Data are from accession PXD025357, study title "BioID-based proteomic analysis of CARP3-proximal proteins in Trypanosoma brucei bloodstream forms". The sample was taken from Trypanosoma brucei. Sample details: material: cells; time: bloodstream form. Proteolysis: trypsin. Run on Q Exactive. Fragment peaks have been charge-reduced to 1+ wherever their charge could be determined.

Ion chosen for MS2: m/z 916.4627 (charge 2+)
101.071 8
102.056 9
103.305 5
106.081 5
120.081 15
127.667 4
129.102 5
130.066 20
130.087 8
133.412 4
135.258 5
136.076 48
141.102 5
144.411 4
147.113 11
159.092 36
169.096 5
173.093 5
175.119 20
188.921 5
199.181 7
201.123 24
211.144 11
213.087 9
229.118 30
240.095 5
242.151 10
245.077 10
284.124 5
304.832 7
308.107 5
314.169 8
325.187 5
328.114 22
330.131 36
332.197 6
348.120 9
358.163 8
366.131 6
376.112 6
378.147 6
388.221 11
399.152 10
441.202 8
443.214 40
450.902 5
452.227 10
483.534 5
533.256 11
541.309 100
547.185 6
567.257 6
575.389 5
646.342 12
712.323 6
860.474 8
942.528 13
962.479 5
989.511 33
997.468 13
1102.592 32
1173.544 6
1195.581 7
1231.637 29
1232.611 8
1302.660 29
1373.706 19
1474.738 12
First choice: LDETAAELETLLQEEK
Conf.: 99%
Modified residues: none
Molecular formula: C78H130N18O32
Calculated monoisotopic mass: 1830.9099 Da
Matched intensity: 39%
Precursor neutral mass: 1830.911 Da
What each peak is:
- 101.071: imm. Q
- 102.056: imm. E
- 129.102: y1-H2O
- 130.087: y1-NH3
- 147.113: y1
- 201.123: a2
- 229.118: b2
- 314.169: int AEL
- 358.163: b3
- 441.202: b4-H2O
- 443.214: int AELE
- 533.256: y4
- 646.342: y5
- 712.323: b7-H2O
- 860.474: y7
- 989.511: y8
- 1102.592: y9
- 1231.637: y10
- 1302.660: y11
- 1373.706: y12
- 1474.738: y13